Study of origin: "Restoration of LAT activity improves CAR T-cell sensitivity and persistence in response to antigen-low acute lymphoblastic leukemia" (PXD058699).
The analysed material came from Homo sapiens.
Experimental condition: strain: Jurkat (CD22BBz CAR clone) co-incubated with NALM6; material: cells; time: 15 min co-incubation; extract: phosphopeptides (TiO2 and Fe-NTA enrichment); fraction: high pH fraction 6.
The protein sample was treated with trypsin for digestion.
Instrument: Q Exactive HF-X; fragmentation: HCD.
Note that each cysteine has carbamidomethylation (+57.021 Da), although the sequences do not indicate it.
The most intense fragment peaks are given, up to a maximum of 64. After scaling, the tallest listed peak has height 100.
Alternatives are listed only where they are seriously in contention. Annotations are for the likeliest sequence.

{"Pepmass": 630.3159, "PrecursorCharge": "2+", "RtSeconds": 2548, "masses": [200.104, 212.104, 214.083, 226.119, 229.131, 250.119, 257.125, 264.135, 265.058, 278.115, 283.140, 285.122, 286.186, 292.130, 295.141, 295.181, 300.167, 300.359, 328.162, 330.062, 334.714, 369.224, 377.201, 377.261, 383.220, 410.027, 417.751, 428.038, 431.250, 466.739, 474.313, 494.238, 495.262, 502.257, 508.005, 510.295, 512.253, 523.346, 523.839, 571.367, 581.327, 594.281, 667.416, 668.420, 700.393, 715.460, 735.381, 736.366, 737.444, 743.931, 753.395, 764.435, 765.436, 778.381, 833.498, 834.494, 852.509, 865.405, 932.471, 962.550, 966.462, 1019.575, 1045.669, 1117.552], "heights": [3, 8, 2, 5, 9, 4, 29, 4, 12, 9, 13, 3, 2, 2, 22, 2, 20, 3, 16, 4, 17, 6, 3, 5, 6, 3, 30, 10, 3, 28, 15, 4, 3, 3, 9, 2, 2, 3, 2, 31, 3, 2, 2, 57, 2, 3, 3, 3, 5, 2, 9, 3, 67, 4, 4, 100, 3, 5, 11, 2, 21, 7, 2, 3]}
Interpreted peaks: 377.261 = y3 | 474.313 = y4 | 571.367 = y5 | 668.420 = y6 | 334.714 = y6++ | 932.471 = y8 | 466.739 = y8++ | 502.257 = y9++ | 1117.552 = y11 | 200.104 = b3 | 257.125 = b4 | 328.162 = b5 | 737.444 = y7-H3PO4 | 369.224 = y7-H3PO4++ | 834.494 = y8-H3PO4 | 417.751 = y8-H3PO4++ | 962.550 = y10-H3PO4 | 1019.575 = y11-H3PO4 | 510.295 = y11-H3PO4++ | 494.238 = b7-H3PO4 | 229.131 = a4 | 300.167 = a5 | 581.327 = parent-H3PO4++ | 226.119 = internal GAP | 265.058 = internal PS[+79.9663] | 283.140 = internal GGAP
Possible identities:
1. AAGGAPS[+79.9663]PPPPVR[+6.0201] [0.99]
Molecular formula: C46[13C]6H85N16O18P
Monoisotopic mass: 1258.6167 Da
Precursor error: +0.5 ppm
Intensity explained: 64%
Backbone bonds with an ion: 8 of 12
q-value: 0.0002
Neutral mass: 1258.617 Da